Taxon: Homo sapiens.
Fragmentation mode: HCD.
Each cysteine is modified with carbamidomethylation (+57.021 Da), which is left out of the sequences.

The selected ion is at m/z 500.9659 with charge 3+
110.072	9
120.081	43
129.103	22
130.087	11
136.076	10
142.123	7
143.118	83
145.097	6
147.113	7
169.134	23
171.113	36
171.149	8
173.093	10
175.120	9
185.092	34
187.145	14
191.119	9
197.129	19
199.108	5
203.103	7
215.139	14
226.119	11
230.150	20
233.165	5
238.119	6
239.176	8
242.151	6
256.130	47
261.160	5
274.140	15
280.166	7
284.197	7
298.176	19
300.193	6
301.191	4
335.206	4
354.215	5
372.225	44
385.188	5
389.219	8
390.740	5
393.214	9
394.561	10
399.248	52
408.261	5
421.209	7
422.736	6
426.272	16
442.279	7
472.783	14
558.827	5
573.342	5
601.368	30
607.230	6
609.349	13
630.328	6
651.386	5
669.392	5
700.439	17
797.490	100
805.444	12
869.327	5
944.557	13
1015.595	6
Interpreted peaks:
147.113  y1 +K
372.225  y3 +PQ
601.368  y5 +TK
301.191  y5^2
700.439  y6 +V
797.490  y7 +P
399.248  y7^2
944.557  y8 +F
472.783  y8^2
1015.595  y9 +A
558.827  y10^2 +T
609.349  y11^2 +T
171.113  b2 +GL
284.197  b3 +I
129.103  y1-H2O
130.087  y1-NH3
354.215  y3-H2O
242.151  y4-NH3^2
143.118  a2
145.097  TA-CO internal
169.134  PV-CO internal
173.093  TA internal
185.092  TT-H2O internal
187.145  IT-CO internal
197.129  PV internal
203.103  TT internal
215.139  IT internal
226.119  PQ internal
230.150  TK internal
256.130  TTA-H2O internal
274.140  TTA internal
280.166  PVT-H2O internal
298.176  PVT internal
421.209  TTAF internal
426.272  PVTK internal
651.386  PVTKPQ internal
120.081  F immonium
Call: GLITTAFPVTKPQK (prob. 99%)
Modified residues: none; Monoisotopic mass: 1499.8712 Da; Mass error: +3.1 ppm; Explained intensity: 81%; From protein: Alsin (ALS2, Q96Q42)